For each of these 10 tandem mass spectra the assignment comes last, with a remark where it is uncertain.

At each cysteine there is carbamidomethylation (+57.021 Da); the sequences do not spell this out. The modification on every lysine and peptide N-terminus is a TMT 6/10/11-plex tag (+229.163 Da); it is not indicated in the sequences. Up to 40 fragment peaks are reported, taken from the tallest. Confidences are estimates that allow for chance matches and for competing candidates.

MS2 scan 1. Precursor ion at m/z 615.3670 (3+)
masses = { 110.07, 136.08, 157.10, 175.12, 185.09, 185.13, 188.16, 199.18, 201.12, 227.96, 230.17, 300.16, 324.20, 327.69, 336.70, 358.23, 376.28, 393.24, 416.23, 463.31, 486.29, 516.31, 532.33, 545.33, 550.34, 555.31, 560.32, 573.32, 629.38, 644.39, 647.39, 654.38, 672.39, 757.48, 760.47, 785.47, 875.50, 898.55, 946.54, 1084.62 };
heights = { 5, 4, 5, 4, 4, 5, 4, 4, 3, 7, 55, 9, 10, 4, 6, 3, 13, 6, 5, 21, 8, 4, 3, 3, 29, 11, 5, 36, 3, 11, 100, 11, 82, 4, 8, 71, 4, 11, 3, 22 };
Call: QGASVILADLPSSK
Est. probability: 99%
Close rivals: n/a
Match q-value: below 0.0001
Source protein: 3-hydroxyacyl-CoA dehydrogenase type-2 (scu, O18404)
Measured neutral mass: 1843.079 Da
Interpreted peaks:
m/z 157.10: internal-PS-CO
m/z 185.09: internal-PS
m/z 185.13: internal-LA
m/z 230.17: intact tag
m/z 300.16: internal-LAD
m/z 324.20: y4++
m/z 358.23: b1
m/z 376.28: y1
m/z 463.31: y2
m/z 486.29: b3
m/z 532.33: y3-H2O
m/z 545.33: a4
m/z 550.34: y3
m/z 555.31: b4-H2O
m/z 573.32: b4
m/z 629.38: y4-H2O
m/z 644.39: a5
m/z 647.39: y4
m/z 654.38: b5-H2O
m/z 672.39: b5
m/z 757.48: a6
m/z 760.47: y5
m/z 785.47: b6
m/z 875.50: y6
m/z 898.55: b7
m/z 946.54: y7
m/z 1084.62: b9

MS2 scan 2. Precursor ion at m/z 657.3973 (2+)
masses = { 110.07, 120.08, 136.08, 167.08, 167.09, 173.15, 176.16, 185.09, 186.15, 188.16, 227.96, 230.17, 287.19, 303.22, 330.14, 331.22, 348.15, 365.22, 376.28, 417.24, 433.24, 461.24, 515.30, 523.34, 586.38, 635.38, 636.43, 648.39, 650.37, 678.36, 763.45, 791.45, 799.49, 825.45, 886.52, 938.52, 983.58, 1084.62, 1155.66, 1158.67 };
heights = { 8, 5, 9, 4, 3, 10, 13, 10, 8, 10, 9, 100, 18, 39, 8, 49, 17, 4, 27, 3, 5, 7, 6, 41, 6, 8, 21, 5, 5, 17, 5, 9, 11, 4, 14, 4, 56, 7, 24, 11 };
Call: TPSYIFK
Est. probability: 99%
Close rivals: n/a
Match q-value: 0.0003
Source protein: Uninflatable, isoform C (uif, E1JHA6)
Measured neutral mass: 1312.780 Da
Interpreted peaks:
m/z 120.08: imm(F)
m/z 136.08: imm(Y)
m/z 167.08: internal-PS-H2O
m/z 185.09: internal-PS
m/z 230.17: intact tag
m/z 303.22: a1
m/z 330.14: internal-PSY-H2O
m/z 331.22: b1
m/z 348.15: internal-PSY
m/z 376.28: y1
m/z 461.24: internal-PSYI
m/z 515.30: b3
m/z 523.34: y2
m/z 636.43: y3
m/z 648.39: prec-H2O++
m/z 650.37: a4
m/z 678.36: b4
m/z 763.45: a5
m/z 791.45: b5
m/z 799.49: y4
m/z 886.52: y5
m/z 938.52: b6
m/z 983.58: y6

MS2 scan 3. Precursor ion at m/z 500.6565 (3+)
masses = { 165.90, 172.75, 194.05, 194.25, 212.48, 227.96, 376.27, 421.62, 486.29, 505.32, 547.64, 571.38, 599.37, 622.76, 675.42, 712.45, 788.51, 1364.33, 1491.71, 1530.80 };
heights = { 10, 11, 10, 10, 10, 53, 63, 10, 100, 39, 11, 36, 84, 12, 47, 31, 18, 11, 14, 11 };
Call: AANILLGLEK
Est. probability: 99%
Close rivals: n/a
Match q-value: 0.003
Source protein: Nucleosomal histone kinase 1 (ball, Q7KRY6)
Measured neutral mass: 1498.948 Da
Interpreted peaks:
m/z 376.27: y1
m/z 486.29: b3
m/z 505.32: y2
m/z 571.38: a4
m/z 599.37: b4
m/z 675.42: y4
m/z 712.45: b5
m/z 788.51: y5

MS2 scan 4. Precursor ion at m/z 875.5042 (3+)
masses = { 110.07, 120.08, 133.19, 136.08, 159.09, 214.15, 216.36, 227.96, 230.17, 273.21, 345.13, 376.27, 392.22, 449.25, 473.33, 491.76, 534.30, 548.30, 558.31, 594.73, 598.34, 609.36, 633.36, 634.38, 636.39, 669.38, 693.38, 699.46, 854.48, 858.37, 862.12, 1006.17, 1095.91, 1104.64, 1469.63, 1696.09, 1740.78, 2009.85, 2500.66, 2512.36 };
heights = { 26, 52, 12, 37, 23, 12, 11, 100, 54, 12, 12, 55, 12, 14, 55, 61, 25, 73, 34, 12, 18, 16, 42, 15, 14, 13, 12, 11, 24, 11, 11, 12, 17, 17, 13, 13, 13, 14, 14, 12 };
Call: EIHSTGAGLVAAALISIVPGYISR
Est. probability: 60%
Close rivals: n/a
Measured neutral mass: 2623.491 Da
Interpreted peaks:
m/z 110.07: imm(H)
m/z 136.08: imm(Y)
m/z 230.17: intact tag
m/z 491.76: b8++
m/z 548.30: b9++
m/z 609.36: b3
m/z 633.36: b11++
m/z 1104.64: y10

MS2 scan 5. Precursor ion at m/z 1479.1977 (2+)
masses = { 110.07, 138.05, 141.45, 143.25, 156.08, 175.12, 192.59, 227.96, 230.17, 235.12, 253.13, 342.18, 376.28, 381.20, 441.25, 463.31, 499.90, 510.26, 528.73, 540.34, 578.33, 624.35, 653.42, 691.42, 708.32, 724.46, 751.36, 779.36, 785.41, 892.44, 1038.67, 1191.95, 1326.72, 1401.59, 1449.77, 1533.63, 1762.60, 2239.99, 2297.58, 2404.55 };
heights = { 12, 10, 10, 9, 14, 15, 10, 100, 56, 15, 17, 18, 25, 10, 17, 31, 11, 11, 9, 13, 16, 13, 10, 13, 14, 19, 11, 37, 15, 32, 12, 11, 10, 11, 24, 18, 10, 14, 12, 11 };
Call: GSSCSALGYCECAPYFVQLDSK
Est. probability: 90%
Close rivals: n/a
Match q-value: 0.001
Source protein: Ecdysone-inducible gene E1 (ImpE1, Q9VSJ0)
Measured neutral mass: 2956.381 Da
Interpreted peaks:
m/z 230.17: intact tag
m/z 376.28: y1
m/z 463.31: y2
m/z 578.33: y3
m/z 691.42: y4
m/z 708.32: b5
m/z 751.36: a6
m/z 779.36: b6
m/z 892.44: b7
m/z 1401.59: b11

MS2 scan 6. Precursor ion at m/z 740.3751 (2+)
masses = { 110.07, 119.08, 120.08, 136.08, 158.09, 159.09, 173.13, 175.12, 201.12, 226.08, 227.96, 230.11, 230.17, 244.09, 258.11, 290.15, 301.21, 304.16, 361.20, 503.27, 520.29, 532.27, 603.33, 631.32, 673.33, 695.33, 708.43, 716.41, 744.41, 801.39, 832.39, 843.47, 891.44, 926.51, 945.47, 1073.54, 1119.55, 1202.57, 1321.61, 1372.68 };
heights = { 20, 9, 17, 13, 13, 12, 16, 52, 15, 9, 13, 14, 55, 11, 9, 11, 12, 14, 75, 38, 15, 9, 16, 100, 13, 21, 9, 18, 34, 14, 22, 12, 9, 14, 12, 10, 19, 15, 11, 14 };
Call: AENEAFLDWR
Est. probability: 99%
Close rivals: n/a
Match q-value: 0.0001
Source protein: Large subunit GTPase 1 homolog (Ns3, Q9W590)
Measured neutral mass: 1478.736 Da
Interpreted peaks:
m/z 120.08: imm(F)
m/z 158.09: y1-NH3
m/z 159.09: imm(W)
m/z 175.12: y1
m/z 230.17: intact tag
m/z 301.21: b1
m/z 361.20: y2
m/z 673.33: b4
m/z 891.44: b6
m/z 1119.55: b8

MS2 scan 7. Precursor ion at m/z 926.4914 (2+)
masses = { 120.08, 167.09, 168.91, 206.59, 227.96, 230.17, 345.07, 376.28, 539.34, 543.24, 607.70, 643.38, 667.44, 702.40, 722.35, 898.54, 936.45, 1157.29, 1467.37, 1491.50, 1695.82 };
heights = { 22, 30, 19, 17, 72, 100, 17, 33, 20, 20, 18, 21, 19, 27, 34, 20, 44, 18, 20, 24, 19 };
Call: FDTEVDITYYK
Est. probability: 99%
Close rivals: n/a
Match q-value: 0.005
Measured neutral mass: 1850.968 Da
Interpreted peaks:
m/z 120.08: imm(F)
m/z 230.17: intact tag
m/z 376.28: y1
m/z 539.34: y2
m/z 702.40: y3
m/z 722.35: b4
m/z 936.45: b6

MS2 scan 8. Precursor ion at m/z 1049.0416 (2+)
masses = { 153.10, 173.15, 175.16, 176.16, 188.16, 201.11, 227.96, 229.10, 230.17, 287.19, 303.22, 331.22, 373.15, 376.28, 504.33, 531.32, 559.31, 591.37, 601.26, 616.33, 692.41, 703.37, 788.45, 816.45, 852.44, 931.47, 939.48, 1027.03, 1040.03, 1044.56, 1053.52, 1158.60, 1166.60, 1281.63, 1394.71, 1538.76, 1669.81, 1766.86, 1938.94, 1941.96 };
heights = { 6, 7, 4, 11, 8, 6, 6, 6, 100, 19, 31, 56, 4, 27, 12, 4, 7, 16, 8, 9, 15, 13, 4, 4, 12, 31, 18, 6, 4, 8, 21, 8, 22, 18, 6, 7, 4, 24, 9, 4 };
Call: TPMGSIDLNSCTSQK
Est. probability: 99%
Close rivals: n/a
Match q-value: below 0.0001
Source protein: Anillin (scra, Q9V4P1)
Measured neutral mass: 2096.069 Da
Interpreted peaks:
m/z 201.11: internal-PM-CO
m/z 229.10: internal-PM
m/z 230.17: intact tag
m/z 303.22: a1
m/z 331.22: b1
m/z 373.15: internal-PMGS
m/z 376.28: y1
m/z 504.33: y2
m/z 531.32: a3
m/z 559.31: b3
m/z 591.37: y3
m/z 601.26: internal-PMGSID
m/z 616.33: b4
m/z 692.41: y4
m/z 703.37: b5
m/z 788.45: a6
m/z 816.45: b6
m/z 852.44: y5
m/z 931.47: b7
m/z 939.48: y6
m/z 1040.03: prec-H2O++
m/z 1044.56: b8
m/z 1053.52: y7
m/z 1158.60: b9
m/z 1166.60: y8
m/z 1281.63: y9
m/z 1394.71: y10
m/z 1538.76: y12
m/z 1669.81: y13
m/z 1766.86: y14

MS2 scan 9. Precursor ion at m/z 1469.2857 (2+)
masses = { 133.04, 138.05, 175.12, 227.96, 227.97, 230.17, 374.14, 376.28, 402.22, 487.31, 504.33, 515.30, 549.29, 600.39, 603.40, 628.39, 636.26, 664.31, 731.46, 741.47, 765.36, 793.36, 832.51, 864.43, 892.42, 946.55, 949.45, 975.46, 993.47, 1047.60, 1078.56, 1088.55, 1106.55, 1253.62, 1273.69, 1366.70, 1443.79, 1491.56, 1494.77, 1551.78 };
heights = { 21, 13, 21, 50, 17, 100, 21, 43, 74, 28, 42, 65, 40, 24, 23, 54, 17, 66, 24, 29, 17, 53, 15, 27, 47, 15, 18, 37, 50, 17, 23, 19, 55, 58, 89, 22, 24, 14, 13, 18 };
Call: FGDDEVTIFIQGLPETNTQVQK
Est. probability: 99%
Close rivals: n/a
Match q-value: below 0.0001
Measured neutral mass: 2936.557 Da
Interpreted peaks:
m/z 230.17: intact tag
m/z 376.28: y1
m/z 487.31: y2-NH3
m/z 504.33: y2
m/z 549.29: b3
m/z 603.40: y3
m/z 664.31: b4
m/z 731.46: y4
m/z 765.36: a5
m/z 793.36: b5
m/z 832.51: y5
m/z 864.43: a6
m/z 892.42: b6
m/z 946.55: y6
m/z 975.46: b7-H2O
m/z 993.47: b7
m/z 1047.60: y7
m/z 1078.56: a8
m/z 1088.55: b8-H2O
m/z 1106.55: b8
m/z 1253.62: b9
m/z 1273.69: y9
m/z 1366.70: b10
m/z 1443.79: y11
m/z 1494.77: b11
m/z 1551.78: b12

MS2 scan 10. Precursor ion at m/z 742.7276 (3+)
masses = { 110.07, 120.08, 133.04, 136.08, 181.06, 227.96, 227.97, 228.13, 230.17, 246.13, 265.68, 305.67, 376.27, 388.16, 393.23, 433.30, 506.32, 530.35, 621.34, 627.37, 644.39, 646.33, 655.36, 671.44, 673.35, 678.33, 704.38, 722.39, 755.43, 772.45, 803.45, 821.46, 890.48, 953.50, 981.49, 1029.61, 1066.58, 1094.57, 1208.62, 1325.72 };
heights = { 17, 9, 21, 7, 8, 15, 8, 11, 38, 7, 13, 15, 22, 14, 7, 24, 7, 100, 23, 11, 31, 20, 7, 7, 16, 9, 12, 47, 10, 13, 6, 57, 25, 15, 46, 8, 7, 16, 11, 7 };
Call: YLDTVCLNM[Oxidation]VQNPGK
Est. probability: 99%
Close rivals: n/a
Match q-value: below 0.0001
Source protein: Probable isocitrate dehydrogenase [NAD] subunit alpha, mitochondrial (Idh3a, Q9VWH4)
Measured neutral mass: 2225.161 Da
Interpreted peaks:
m/z 133.04: imm(C(cam))
m/z 136.08: imm(Y)
m/z 228.13: internal-LN
m/z 230.17: intact tag
m/z 265.68: y3++
m/z 376.27: y1
m/z 388.16: internal-CLN
m/z 393.23: b1
m/z 433.30: y2
m/z 506.32: b2
m/z 530.35: y3
m/z 621.34: b3
m/z 627.37: y4-NH3
m/z 644.39: y4
m/z 704.38: b4-H2O
m/z 722.39: b4
m/z 755.43: y5-NH3
m/z 772.45: y5
m/z 803.45: b5-H2O
m/z 821.46: b5
m/z 953.50: a6
m/z 981.49: b6
m/z 1066.58: a7
m/z 1094.57: b7
m/z 1208.62: b8

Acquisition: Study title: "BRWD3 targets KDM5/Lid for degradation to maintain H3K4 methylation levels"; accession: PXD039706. Organism of origin: Drosophila melanogaster. Conditions of this sample: material: embryos; time: 18-24 h after egg laying; extract: anti-HA immunoprecipitation; mixed conditions: BRWD3-HA IP and Oregon-R control IP, 3 replicates each. Proteolytic enzyme: trypsin. Precursors were fragmented using HCD; instrument: Orbitrap Fusion.